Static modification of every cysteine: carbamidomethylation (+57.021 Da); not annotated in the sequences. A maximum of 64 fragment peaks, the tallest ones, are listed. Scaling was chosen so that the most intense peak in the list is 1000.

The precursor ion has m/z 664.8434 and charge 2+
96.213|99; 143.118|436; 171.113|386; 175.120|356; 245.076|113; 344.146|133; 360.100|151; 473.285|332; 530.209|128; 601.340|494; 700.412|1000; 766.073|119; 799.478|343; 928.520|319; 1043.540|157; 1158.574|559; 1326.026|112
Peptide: VADDEVVQQAVR - very strong
Elemental formula: C55H93N17O21 | Theoretical neutral mass: 1327.6732 Da | From protein: Phosphoglucosamine mutase (glmM, A0ACD4B8E3) | Location: 389-400 | Precursor neutral mass: 1327.672 Da
Marked peaks: 700.412: y(6), 1158.574: y(10), 601.340: y(5), 143.118: a(2), 171.113: b(2), 175.120: y(1), 799.478: y(7), 473.285: y(4), 928.520: y(8), 1043.540: y(9), 344.146: DEV internal, 530.209: b(5), 245.076: DE internal

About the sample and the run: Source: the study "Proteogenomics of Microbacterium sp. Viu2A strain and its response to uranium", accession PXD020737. The sample was taken from Microbacterium sp. The sample: strain: Viu2A. Protease for the digest: trypsin. Source instrument: Q Exactive HF.